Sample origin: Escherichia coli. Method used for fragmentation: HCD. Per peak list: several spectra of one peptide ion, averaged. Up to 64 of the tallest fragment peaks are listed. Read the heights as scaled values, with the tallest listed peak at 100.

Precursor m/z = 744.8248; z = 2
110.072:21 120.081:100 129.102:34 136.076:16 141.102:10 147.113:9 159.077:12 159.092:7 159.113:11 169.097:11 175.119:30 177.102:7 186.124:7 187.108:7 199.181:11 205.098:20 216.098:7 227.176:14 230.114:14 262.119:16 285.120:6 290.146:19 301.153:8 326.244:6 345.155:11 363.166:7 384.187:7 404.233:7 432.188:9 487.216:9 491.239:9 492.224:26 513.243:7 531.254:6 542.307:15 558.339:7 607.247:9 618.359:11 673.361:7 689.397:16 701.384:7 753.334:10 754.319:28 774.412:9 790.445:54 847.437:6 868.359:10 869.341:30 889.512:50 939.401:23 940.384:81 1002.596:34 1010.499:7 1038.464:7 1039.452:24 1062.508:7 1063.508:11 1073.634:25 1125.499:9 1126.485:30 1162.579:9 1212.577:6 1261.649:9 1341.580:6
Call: FGGTSVADFDAMN(deam)R
Estimated confidence: 99%
Modifications: deamidation on N13; Calculated monoisotopic mass: 1487.6351 Da; Intensity explained: 48%; From protein: Lysine-sensitive aspartokinase 3 (lysC, P08660); Location: 9-22; Species: Escherichia coli; Residues the ladder does not order: A11-M12
Fragment ions:
ion	m/z
F immonium	120.081
internal GT	159.077
internal SV-CO	159.113
internal SV-H2O	169.097
y1	175.119
a2	177.102
internal SV	187.108
b2	205.098
internal GGT	216.098
b3	262.119
y2	290.146
b4-H2O	345.155
b4	363.166
b5-H2O	432.188
y4	492.224
b6-H2O	531.254
y5	607.247
y6	754.319
y7	869.341
y8	940.384
y9	1039.452
y10	1126.485
y13	1341.580